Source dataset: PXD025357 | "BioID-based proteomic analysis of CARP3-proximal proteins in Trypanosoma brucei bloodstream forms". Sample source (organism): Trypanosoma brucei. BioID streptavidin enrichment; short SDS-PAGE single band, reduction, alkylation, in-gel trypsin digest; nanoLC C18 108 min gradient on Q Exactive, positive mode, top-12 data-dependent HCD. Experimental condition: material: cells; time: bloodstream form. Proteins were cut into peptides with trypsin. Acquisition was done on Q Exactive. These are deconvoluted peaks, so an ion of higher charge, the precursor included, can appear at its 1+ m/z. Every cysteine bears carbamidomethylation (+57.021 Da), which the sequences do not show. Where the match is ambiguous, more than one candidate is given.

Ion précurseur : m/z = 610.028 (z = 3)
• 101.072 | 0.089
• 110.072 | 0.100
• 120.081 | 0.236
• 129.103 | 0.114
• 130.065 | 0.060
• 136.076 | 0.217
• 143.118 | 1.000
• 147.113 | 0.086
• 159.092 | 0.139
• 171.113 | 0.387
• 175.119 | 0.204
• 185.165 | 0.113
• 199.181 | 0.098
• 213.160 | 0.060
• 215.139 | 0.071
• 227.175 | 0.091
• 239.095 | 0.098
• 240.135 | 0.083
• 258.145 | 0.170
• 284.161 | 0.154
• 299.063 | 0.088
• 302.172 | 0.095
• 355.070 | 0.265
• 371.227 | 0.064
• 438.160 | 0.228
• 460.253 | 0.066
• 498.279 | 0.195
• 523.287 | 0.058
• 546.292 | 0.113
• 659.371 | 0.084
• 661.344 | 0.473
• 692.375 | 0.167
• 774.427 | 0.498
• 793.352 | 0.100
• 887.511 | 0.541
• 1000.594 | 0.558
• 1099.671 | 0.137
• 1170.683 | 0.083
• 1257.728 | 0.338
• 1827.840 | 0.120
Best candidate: AVSTIVSAVILIYSVHR
Probability correct: 0.98
Alternatives: -
Mods: none | Backbone bonds with an ion: 10 of 16 | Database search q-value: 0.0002 | From protein: dolichyl-diphosphooligosaccharide--protein glycotransferase (Tb05.28F8.510, Q57W34) | Location: 48-64 | Protein's organism: Trypanosoma brucei | Measured neutral mass: 1827.062 Da | Stretches of unproven order: A1-V2, T4-V6, S7-A8, S14-H16
Explained peaks: y(1) +R (175.12), y(4) +SVH (498.28), y(5) +Y (661.34), y(6) +I (774.43), y(7) +L (887.51), y(8) +I (1000.59), y(9) +V (1099.67), y(11) +SA (1257.73), b(2) +AV (171.11), b(3) +S (258.15), b(3)-H2O (240.14), a(2) (143.12), internal-IV-CO (185.17), internal-IL-CO (199.18), internal-IV (213.16), internal-TI (215.14), internal-IL (227.18), internal-STI-H2O (284.16), internal-STI (302.17), internal-IVSA (371.23), H immonium (110.07), Y immonium (136.08)